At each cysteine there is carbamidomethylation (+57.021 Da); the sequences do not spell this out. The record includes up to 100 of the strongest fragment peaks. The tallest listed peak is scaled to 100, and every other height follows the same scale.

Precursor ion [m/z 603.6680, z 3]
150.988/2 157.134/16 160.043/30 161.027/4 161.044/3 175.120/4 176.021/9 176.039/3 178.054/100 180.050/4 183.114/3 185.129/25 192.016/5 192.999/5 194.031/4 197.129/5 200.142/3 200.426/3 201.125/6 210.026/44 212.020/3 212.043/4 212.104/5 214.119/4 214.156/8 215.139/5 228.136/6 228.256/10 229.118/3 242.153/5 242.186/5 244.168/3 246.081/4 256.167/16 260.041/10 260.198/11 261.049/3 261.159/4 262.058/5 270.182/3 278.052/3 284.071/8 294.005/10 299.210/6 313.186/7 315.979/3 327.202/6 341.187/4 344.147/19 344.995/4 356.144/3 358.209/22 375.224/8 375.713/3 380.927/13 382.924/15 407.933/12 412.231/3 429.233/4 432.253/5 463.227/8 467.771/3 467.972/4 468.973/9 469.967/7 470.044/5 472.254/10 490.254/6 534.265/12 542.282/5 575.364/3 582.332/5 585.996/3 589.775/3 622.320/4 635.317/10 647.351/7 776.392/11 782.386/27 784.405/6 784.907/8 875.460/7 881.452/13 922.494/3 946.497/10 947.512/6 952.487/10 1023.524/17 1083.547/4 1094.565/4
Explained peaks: y1 at 175.120, y5 at 463.227, y6 at 534.265, y7 at 647.351, y8 at 776.392, y9 at 875.460, y10 at 946.497, y11 at 1083.547, y11++ at 542.282, y15++ at 784.405, b2 at 242.186, b7++ at 432.253, b8++ at 467.771, y9-H2O++ at 429.233, y15++ isotope at 784.907
ID: LKLEEIHAVELAGGSSR (90%)
PTMs: none | Elemental formula: C78H133N23O26 | Calculated monoisotopic mass: 1807.9792 Da | Matched intensity: 13% | Neutral mass: 1807.982 Da | Stretches of unproven order: L1-K2, L3-I6, G13-S16
Likely interfering peptide: LAAAVFYNPNK (2+), giving b2 at 185.129, b3 at 256.167, b4 at 327.202, y3 at 358.209, y4 at 472.254, y5 at 635.317, y6 at 782.386, y7 at 881.452, y8 at 952.487, y9 at 1023.524, y10 at 1094.565

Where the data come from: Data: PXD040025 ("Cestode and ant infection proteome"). The sample was prepared from Temnothorax nylanderi. Digestion: trypsin. Instrument and fragmentation method: Q Exactive HF, HCD.